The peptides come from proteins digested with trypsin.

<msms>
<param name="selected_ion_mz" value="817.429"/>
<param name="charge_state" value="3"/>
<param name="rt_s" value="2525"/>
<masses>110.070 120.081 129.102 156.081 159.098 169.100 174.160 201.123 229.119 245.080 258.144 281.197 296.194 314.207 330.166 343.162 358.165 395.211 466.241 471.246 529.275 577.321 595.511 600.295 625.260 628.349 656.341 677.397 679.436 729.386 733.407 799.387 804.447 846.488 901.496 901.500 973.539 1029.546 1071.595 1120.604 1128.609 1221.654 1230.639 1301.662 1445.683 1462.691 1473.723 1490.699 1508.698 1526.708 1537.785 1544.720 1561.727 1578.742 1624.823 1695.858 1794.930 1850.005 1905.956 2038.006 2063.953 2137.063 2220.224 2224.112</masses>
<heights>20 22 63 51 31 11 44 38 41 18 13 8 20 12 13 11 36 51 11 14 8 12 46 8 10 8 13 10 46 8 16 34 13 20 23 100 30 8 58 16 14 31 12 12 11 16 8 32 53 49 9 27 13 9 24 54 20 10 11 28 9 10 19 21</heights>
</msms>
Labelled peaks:
m/z 466.241: y5
m/z 846.488: y9
m/z 1071.595: y12 +PGA
m/z 1537.785: y17
m/z 1624.823: y18 +S
m/z 1695.858: y19 +A
m/z 1794.930: y20 +V
m/z 2038.006: y22 +DQ
m/z 2137.063: y23 +V
m/z 2224.112: y24 +S
m/z 314.207: b3 +LLS
m/z 1905.956: y21-NH3
m/z 296.194: b3-H2O
m/z 258.144: VAS internal
m/z 343.162: VDQ internal
m/z 110.070: immonium H
Candidates, best first: {"LLSVDQVASANSGHPGAPLGLAPAAH": "high"}
Mods: none
Elemental formula: C107H172N32O34
Theoretical neutral mass: 2449.2714 Da
Bonds covered: 10 of 25
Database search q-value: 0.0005
Neutral mass: 2449.265 Da